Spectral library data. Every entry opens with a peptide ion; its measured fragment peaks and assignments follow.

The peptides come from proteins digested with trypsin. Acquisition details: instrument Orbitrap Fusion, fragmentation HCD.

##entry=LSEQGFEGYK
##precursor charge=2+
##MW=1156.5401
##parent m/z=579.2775
mass | relative abundance | Ion
110.07 | 22.7 | 
120.08 | 43.6 | immonium F
129.10 | 22.0 | y1-H2O
136.08 | 17.9 | immonium Y
147.11 | 16.5 | y1
159.11 | 100.0 | 
173.13 | 15.0 | a2
187.11 | 40.4 | 
189.09 | 11.3 | 
191.08 | 11.5 | 
201.12 | 15.5 | b2
207.11 | 17.0 | 
217.08 | 19.1 | 
233.17 | 47.6 | 
239.11 | 9.5 | 
261.16 | 26.8 | 
267.11 | 31.0 | 
302.14 | 15.3 | 
367.20 | 10.8 | y3
374.24 | 9.2 | 
378.73 | 9.7 | 
437.21 | 8.6 | 
446.70 | 9.5 | 
550.30 | 16.4 | 
604.30 | 9.2 | 
606.33 | 22.4 | 
700.33 | 25.4 | y6
756.46 | 48.5 | 
796.38 | 9.6 | 
828.39 | 13.2 | y7
857.51 | 14.7 | 
889.51 | 15.9 | 
892.38 | 34.9 | 
925.43 | 15.2 | 
941.47 | 11.8 | 
954.52 | 9.6 | 
957.43 | 19.6 | y8
972.54 | 62.0 | 
1018.55 | 9.0 | 
1044.46 | 27.6 | y9
END
Reliability: 99%

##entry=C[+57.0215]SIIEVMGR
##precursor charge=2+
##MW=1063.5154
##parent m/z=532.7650
mass | relative abundance | Ion
110.07 | 10.0 | 
114.09 | 9.8 | 
120.08 | 31.4 | 
126.09 | 41.5 | 
129.10 | 38.1 | 
130.09 | 8.5 | 
133.04 | 16.5 | a1
136.08 | 53.9 | 
143.12 | 17.6 | 
147.11 | 17.0 | 
157.06 | 12.4 | 
173.13 | 9.0 | SI-CO internal
175.12 | 15.5 | y1
185.16 | 28.2 | 
199.18 | 9.8 | 
201.12 | 12.6 | SI internal
204.13 | 8.3 | 
213.16 | 9.5 | 
215.14 | 16.1 | IE-CO internal
220.07 | 27.7 | a2
230.06 | 21.7 | b2-H2O
232.14 | 7.8 | y2
243.13 | 12.0 | IE internal
246.13 | 14.5 | 
248.07 | 41.6 | b2
251.10 | 10.4 | 
279.10 | 10.1 | 
343.14 | 49.6 | b3-H2O
361.15 | 31.8 | b3
363.18 | 15.2 | y3
462.25 | 27.0 | y4
545.33 | 10.1 | 
588.30 | 18.8 | 
591.29 | 69.0 | y5
674.37 | 12.9 | 
704.38 | 100.0 | y6
787.45 | 18.1 | 
817.46 | 51.1 | y7
902.48 | 9.4 | 
904.49 | 24.0 | y8
END
Reliability: 99%

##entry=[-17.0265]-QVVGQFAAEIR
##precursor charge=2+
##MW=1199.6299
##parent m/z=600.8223
mass | relative abundance | Ion
110.07 | 13.3 | 
114.09 | 11.2 | 
120.08 | 63.6 | immonium F
126.09 | 73.5 | 
129.10 | 37.5 | 
130.09 | 13.0 | 
136.08 | 45.5 | 
147.11 | 31.3 | 
155.12 | 44.5 | 
157.13 | 15.0 | 
173.13 | 11.4 | 
173.46 | 14.5 | 
175.12 | 29.8 | y1
185.13 | 11.1 | 
186.09 | 11.4 | 
187.11 | 12.2 | 
199.18 | 13.8 | 
201.12 | 22.6 | 
203.12 | 50.5 | 
215.14 | 24.5 | 
226.12 | 13.7 | 
226.15 | 14.7 | 
229.12 | 11.6 | 
231.12 | 21.3 | 
233.16 | 24.8 | 
243.13 | 17.2 | 
244.17 | 100.0 | 
261.09 | 13.4 | 
285.16 | 27.5 | VGQ internal
288.20 | 26.2 | y2
310.18 | 24.3 | b3
360.16 | 11.7 | 
417.25 | 13.2 | y3
456.25 | 13.8 | 
488.28 | 28.1 | y4
559.32 | 49.7 | y5
642.32 | 14.2 | b6
706.39 | 73.9 | y6
890.53 | 14.6 | 
891.47 | 29.9 | y8
END
Reliability: 99%

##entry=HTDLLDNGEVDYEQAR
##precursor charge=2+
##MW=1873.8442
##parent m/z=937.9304
mass | relative abundance | Ion
166.10 | 13.7 | 
173.46 | 37.3 | 
175.12 | 43.3 | y1
195.09 | 22.3 | 
239.11 | 100.0 | b2
292.10 | 17.0 | 
336.13 | 15.6 | b3-H2O
354.14 | 54.3 | b3
374.21 | 17.3 | y3
439.23 | 14.4 | a4
467.22 | 42.0 | b4
552.31 | 14.9 | a5
580.31 | 18.1 | b5
666.32 | 76.6 | y5
677.32 | 16.4 | b6-H2O
695.33 | 24.6 | b6
781.35 | 16.5 | y6
880.41 | 30.4 | y7
928.92 | 40.4 | precursor-H2O^2
929.42 | 57.8 | precursor-H2O^2 13C
930.93 | 54.0 | 
935.52 | 51.9 | 
939.59 | 47.4 | 
940.48 | 19.4 | 
946.46 | 20.8 | 
1066.48 | 38.1 | y9
1146.57 | 15.8 | 
1147.58 | 16.2 | 
1180.52 | 74.6 | y10
1184.53 | 13.8 | 
1218.61 | 13.7 | 
1295.55 | 67.3 | y11
1299.56 | 28.4 | 
1408.63 | 41.1 | y12
1411.65 | 16.5 | 
1412.65 | 16.7 | 
1521.71 | 23.3 | y13
1636.74 | 39.0 | y14
1640.76 | 30.3 | 
1737.78 | 28.2 | y15
END
Reliability: 99%

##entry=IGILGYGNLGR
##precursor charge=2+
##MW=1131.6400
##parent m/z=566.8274
mass | relative abundance | Ion
120.08 | 5.6 | 
133.06 | 6.7 | 
136.08 | 4.6 | immonium Y
143.12 | 11.1 | a2
171.11 | 17.0 | b2
173.13 | 2.4 | 
173.46 | 4.9 | 
173.47 | 2.6 | 
175.12 | 2.4 | y1
199.18 | 9.1 | IL-CO internal
201.12 | 2.9 | 
202.08 | 3.4 | 
227.18 | 5.3 | IL internal
230.08 | 2.9 | 
232.14 | 3.4 | y2
239.18 | 12.9 | 
247.10 | 5.5 | 
284.20 | 47.3 | b3
313.22 | 2.5 | 
317.11 | 5.3 | 
334.14 | 5.0 | 
341.22 | 6.7 | GILG internal
369.29 | 9.1 | a4
397.28 | 4.4 | b4
425.23 | 5.3 | y8^2
426.31 | 4.0 | 
459.27 | 3.0 | y4
464.18 | 3.5 | 
481.20 | 3.3 | 
504.28 | 2.8 | 
516.29 | 21.4 | y5
543.28 | 2.7 | 
679.35 | 21.4 | y6
689.00 | 2.3 | 
736.37 | 100.0 | y7
829.48 | 2.8 | 
849.46 | 58.6 | y8
962.54 | 3.6 | y9
1019.56 | 16.0 | y10
1032.00 | 4.6 | 
END
Reliability: 99%